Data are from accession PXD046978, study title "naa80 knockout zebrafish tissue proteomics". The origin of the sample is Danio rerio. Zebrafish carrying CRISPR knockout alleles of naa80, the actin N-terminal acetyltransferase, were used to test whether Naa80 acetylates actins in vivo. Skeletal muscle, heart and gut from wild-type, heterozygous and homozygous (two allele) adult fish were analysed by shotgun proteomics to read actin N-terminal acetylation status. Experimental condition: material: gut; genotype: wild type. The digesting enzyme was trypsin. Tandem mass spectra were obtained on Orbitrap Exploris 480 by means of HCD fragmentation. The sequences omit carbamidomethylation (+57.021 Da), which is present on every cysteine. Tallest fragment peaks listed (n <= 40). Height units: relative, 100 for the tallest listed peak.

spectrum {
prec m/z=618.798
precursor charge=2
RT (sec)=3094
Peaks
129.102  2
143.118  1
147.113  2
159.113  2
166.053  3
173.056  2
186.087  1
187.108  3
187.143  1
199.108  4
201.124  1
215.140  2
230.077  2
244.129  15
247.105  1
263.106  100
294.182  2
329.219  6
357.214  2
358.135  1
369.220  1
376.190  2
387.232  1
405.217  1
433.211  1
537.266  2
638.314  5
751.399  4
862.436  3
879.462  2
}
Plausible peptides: {"DGGQQLTDQFK": "90%"}
Mods: none
Formula: C52H81N15O20
Explained intensity: 15%
Backbone bonds with an ion: 8 of 10
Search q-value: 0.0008
From protein: Maleylacetoacetate isomerase (gstz1, Q6DGL3)
Organism: Danio rerio
Precursor neutral mass: 1235.581 Da
Assignments: y1 147.113, y2 294.182, y4 537.266, y5 638.314, y6 751.399, y7 879.462, b2 173.056, b3 230.077, b4 358.135, y1-H2O 129.102, y3-NH3 405.217, y7-NH3 862.436